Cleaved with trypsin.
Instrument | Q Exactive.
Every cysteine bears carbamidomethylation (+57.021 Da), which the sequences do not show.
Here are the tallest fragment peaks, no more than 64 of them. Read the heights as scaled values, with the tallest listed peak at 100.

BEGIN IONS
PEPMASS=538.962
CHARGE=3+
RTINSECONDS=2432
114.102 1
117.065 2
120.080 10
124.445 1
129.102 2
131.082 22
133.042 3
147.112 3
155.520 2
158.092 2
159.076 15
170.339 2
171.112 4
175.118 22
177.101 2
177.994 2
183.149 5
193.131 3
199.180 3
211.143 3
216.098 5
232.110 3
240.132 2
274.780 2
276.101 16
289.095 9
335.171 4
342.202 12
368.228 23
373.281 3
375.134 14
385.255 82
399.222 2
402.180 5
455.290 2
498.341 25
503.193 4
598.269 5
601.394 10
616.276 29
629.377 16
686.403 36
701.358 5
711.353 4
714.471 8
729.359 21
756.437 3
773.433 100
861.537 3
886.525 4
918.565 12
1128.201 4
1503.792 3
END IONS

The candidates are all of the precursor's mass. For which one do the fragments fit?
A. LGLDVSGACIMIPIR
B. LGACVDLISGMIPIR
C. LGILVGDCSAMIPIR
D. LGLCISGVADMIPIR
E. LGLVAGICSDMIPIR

B; LGACVDLISGMIPIR.

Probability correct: 0.99
Assigned peaks: 773.433 (y7); 385.255 (y3); 686.403 (y6); 616.276 (b6); 498.341 (y4); 368.228 (y3-NH3); 175.118 (y1); 729.359 (b7); 629.377 (y5); 276.101 (int SGM); 375.134 (int CVD); 342.202 (int DLI); 289.095 (int GAC); 598.269 (b6-H2O); 183.149 (int IP-CO); 402.180 (b4); 886.525 (y8); 171.112 (b2); 711.353 (b7-H2O); 211.143 (int IP); 133.042 (immonium C(cam)); 193.131 (y3++); 158.092 (y1-NH3)